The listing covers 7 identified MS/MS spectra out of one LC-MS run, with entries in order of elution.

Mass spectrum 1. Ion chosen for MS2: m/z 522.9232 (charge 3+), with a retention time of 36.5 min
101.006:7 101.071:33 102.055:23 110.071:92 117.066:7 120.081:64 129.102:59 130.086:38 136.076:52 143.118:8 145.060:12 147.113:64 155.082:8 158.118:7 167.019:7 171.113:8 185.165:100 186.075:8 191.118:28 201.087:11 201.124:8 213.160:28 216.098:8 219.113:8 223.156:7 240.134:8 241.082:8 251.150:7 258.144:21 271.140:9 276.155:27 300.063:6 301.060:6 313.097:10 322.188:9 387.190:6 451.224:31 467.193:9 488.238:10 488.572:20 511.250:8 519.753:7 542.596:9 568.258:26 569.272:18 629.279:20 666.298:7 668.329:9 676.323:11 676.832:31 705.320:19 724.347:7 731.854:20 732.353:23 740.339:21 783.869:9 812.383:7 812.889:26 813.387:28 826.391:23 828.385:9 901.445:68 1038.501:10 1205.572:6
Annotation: {"imm(Q)": 101.071, "imm(E)": 102.055, "imm(H)": 110.071, "y1-H2O+": 129.102, "y1-NH3+": 130.086, "imm(Y)": 136.076, "y1+": 147.113, "b2+": 216.098, "y2-H2O+": 258.144, "y2+": 276.155, "internal ALH": 322.188, "y3-H2O+": 387.190, "y7++": 451.224, "b5-H2O+": 511.250, "y8++": 519.753, "y4+": 568.258, "y5+": 705.320, "y12-NH3++": 731.854, "y12-NH3++ iso1": 732.353, "y7+": 901.445, "y8+": 1038.501}
Candidate: SQEALHPVHYEEK
Confidence: 0.99
Other possibilities: n/a

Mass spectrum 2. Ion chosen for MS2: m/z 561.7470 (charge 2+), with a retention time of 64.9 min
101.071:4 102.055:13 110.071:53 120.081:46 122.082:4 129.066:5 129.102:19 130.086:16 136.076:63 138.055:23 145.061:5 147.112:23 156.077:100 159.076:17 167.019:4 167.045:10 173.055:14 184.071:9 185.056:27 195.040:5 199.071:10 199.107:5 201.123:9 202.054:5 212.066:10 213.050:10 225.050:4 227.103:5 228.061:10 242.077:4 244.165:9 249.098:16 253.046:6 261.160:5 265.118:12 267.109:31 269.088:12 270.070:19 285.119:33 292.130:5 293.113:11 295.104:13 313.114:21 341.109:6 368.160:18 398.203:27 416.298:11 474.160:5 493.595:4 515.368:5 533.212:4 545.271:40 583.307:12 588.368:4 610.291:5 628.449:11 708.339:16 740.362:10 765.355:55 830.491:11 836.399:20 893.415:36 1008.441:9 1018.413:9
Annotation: {"internal GA-CO": 101.071, "imm(E)": 102.055, "imm(H)": 110.071, "imm(F)": 120.081, "internal GA": 129.066, "imm(Y)": 136.076, "internal N(deam)G-CO": 145.061, "y1+": 156.077, "internal N(deam)G": 173.055, "b2-H2O+": 212.066, "b2-NH3+": 213.050, "internal FL": 261.160, "y2-H2O+": 267.109, "b3-H2O+": 269.088, "b3-NH3+": 270.070, "y2+": 285.119, "internal AGY": 292.130, "b4-NH3+": 341.109, "internal GYF": 368.160, "y3+": 398.203, "y4+": 545.271, "y5+": 708.339, "y6+": 765.355, "y7+": 836.399, "y8+": 893.415, "y9+": 1008.441}
Candidate: NN(deam)GAGYFLEH
Confidence: 0.98
Other possibilities: n/a

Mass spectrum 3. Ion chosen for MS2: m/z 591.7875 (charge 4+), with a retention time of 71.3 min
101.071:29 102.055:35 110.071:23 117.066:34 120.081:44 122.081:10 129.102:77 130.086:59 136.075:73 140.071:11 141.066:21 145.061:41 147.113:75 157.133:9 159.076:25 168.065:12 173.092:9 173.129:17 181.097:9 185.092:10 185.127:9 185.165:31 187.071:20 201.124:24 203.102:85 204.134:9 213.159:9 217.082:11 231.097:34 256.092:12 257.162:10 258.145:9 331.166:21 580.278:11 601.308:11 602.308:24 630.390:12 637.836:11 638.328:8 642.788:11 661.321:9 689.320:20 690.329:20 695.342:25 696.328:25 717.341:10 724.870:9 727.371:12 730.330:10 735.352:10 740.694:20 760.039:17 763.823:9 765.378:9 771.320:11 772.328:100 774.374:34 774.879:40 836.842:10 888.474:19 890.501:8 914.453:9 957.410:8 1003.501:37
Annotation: {"imm(Q)": 101.071, "imm(E)": 102.055, "a2+": 117.066, "y1-H2O+": 129.102, "y1-NH3+": 130.086, "b2+": 145.061, "y1+": 147.113, "y10++": 602.308, "y5+": 630.390, "y11++": 637.836, "a7+": 661.321, "b7+": 689.320, "y12++": 695.342, "y20+++": 740.694, "y14-H2O++": 765.378, "y14++": 774.374, "y14++ iso1": 774.879, "y7+": 888.474, "y8+": 1003.501}
Candidate: SGSSRDVQGTDASLDEELDRVK
Confidence: 0.90
Other possibilities: n/a

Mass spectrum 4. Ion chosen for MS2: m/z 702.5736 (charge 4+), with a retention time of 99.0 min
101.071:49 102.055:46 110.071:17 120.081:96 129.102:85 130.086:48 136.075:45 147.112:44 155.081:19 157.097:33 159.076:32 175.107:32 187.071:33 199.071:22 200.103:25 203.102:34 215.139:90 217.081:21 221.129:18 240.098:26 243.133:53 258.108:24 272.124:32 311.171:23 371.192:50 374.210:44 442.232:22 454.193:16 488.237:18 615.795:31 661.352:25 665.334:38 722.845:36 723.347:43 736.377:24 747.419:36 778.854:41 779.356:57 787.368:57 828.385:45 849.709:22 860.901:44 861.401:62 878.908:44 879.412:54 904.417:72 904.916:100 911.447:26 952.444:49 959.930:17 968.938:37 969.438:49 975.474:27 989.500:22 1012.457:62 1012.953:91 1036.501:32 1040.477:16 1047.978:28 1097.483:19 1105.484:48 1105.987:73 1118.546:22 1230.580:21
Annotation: {"imm(Q)": 101.071, "imm(E)": 102.055, "imm(H)": 110.071, "imm(F)": 120.081, "y1-H2O+": 129.102, "y1-NH3+": 130.086, "y1+": 147.112, "internal GV": 157.097, "internal AS": 159.076, "internal DA": 187.071, "internal SE-H2O": 199.071, "internal QA": 200.103, "a2+": 215.139, "internal SE": 217.081, "internal EQ-H2O": 240.098, "b2+": 243.133, "internal EQ": 258.108, "internal GVD": 272.124, "b3+": 371.192, "y6++": 374.210, "b4+": 442.232, "y11++": 615.795, "y12++": 665.334, "y13++": 722.845, "y13++ iso1": 723.347, "y6+": 747.419, "y14-NH3++": 778.854, "y14-NH3++ iso1": 779.356, "y14++": 787.368, "y15++": 860.901, "y15++ iso1": 861.401, "y16++": 904.417, "y16++ iso1": 904.916, "y17-H2O++": 959.930, "y17++": 968.938, "y17++ iso1": 969.438, "y18++": 1012.457, "y18++ iso1": 1012.953, "y9+": 1036.501, "y19++": 1047.978, "y20++": 1105.484, "y20++ iso1": 1105.987, "y11+": 1230.580}
Candidate: LEQAGVDASESFEDVGHSSDAREMLK
Confidence: 0.99
Other possibilities: n/a

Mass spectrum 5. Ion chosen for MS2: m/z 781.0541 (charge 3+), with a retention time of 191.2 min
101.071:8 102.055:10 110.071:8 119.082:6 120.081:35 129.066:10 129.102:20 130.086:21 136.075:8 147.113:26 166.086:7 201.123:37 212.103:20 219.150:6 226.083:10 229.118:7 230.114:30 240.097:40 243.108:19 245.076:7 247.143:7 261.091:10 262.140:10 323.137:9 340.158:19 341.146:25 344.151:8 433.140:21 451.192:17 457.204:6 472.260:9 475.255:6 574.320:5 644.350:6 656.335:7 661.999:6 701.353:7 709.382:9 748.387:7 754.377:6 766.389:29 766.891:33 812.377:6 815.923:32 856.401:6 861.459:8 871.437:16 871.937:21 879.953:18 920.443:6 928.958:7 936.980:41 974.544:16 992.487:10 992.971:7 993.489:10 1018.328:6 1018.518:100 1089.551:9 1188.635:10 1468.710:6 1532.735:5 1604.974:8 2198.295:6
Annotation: {"imm(Q)": 101.071, "imm(E)": 102.055, "y1-H2O+": 129.102, "y1-NH3+": 130.086, "y1+": 147.113, "a2+": 212.103, "b2+": 240.097, "y2+": 262.140, "b3-H2O+": 323.137, "b3+": 341.146, "b4-H2O+": 451.192, "internal NQVD": 457.204, "y4+": 475.255, "y5+": 574.320, "y11++": 644.350, "y18+++": 701.353, "y13++": 766.389, "y13++ iso1": 766.891, "y14++": 815.923, "y7+": 861.459, "y15-NH3++": 871.437, "y15-NH3++ iso1": 871.937, "y15++": 879.953, "y16++": 936.980, "y8+": 974.544, "y17-NH3++": 992.487, "y9+": 1089.551, "y10+": 1188.635}
Candidate: (pyro)-QQTQNQVDEVVDIMRVNVDK
Confidence: 0.99
Other possibilities: n/a

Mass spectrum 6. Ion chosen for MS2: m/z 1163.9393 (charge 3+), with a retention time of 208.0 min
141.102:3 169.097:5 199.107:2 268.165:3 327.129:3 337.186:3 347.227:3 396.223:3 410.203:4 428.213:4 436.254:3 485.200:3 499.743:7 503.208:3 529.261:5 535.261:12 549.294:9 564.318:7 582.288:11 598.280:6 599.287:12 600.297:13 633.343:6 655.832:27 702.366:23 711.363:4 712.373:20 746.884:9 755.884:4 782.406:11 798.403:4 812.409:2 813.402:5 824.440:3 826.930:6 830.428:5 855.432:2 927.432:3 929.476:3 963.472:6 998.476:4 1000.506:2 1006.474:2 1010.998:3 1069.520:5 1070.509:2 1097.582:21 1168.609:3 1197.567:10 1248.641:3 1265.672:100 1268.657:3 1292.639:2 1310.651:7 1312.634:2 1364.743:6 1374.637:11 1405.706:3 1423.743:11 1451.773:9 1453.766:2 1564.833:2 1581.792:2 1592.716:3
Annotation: {"internal PA-CO": 141.102, "internal PA": 169.097, "b2+": 199.107, "internal VPA": 268.165, "internal PAPA": 337.186, "y3+": 347.227, "internal PAVQ": 396.223, "b5-H2O+": 410.203, "b5+": 428.213, "internal PAPAV": 436.254, "b6+": 529.261, "y10++": 549.294, "b7-H2O+": 582.288, "internal PTEAAQ": 598.280, "b7+": 600.297, "y12++": 633.343, "y6+": 702.366, "b9+": 798.403, "y7-H2O+": 812.409, "y7-NH3+": 813.402, "y16-H2O++": 824.440, "y7+": 830.428, "b10+": 927.432, "y8+": 929.476, "b11+": 998.476, "b12+": 1069.520, "y10+": 1097.582, "y11+": 1168.609, "b13+": 1197.567, "y12-NH3+": 1248.641, "y12+": 1265.672, "b14-H2O+": 1292.639, "b14+": 1310.651, "y13+": 1364.743, "b15-H2O+": 1405.706, "b15+": 1423.743, "y14+": 1451.773, "y15+": 1564.833, "b17+": 1581.792}
Candidate: TPASATAPTEAAQIISAAGDTLSVPAPAVQPEESLK
Confidence: 0.95
Other possibilities: n/a

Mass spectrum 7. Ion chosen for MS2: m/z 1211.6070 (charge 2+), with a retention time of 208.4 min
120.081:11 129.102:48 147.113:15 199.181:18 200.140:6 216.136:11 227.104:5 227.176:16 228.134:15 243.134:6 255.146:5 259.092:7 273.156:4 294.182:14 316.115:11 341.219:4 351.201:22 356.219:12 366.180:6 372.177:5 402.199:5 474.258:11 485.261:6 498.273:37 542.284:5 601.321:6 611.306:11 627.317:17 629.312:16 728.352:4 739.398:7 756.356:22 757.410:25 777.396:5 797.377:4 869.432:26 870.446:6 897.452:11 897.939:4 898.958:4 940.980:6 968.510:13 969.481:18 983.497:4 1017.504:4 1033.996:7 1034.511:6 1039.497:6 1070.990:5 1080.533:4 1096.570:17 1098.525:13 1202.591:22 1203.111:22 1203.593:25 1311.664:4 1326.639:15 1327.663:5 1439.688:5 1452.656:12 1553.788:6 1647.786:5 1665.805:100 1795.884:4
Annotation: {"imm(F)": 120.081, "y1-H2O+": 129.102, "y1+": 147.113, "a2+": 199.181, "internal QV-CO": 200.140, "internal SK": 216.136, "internal PE": 227.104, "b2+": 227.176, "internal QV": 228.134, "internal LE": 243.134, "internal GSK-H2O": 255.146, "internal EE": 259.092, "internal GSK": 273.156, "y2+": 294.182, "internal EEG": 316.115, "internal QVL": 341.219, "y3+": 351.201, "b3+": 356.219, "internal LEE": 372.177, "internal EGSK": 402.199, "b4+": 485.261, "y4+": 498.273, "b5+": 542.284, "a6+": 601.321, "b6-H2O+": 611.306, "y5+": 627.317, "b6+": 629.312, "b7-H2O+": 739.398, "y6+": 756.356, "b7+": 757.410, "b14++": 777.396, "y7+": 869.432, "y15++": 897.452, "y16++": 940.980, "y8+": 968.510, "y17++": 969.481, "b9+": 983.497, "y18++": 1033.996, "y9+": 1096.570, "y19++": 1098.525, "parent-H2O++": 1202.591, "parent-NH3++": 1203.111, "b12+": 1326.639, "y12+": 1439.688, "b14+": 1553.788, "y14-H2O+": 1647.786, "y14+": 1665.805, "b16+": 1795.884}
Candidate: LLEEGSKPEEVDQVLEEFGFK
Confidence: 0.99
Other possibilities: n/a

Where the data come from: The sample material stems from Homo sapiens. The sample: method: Q Exactive, LC-MS/MS. Precursors were fragmented using HCD.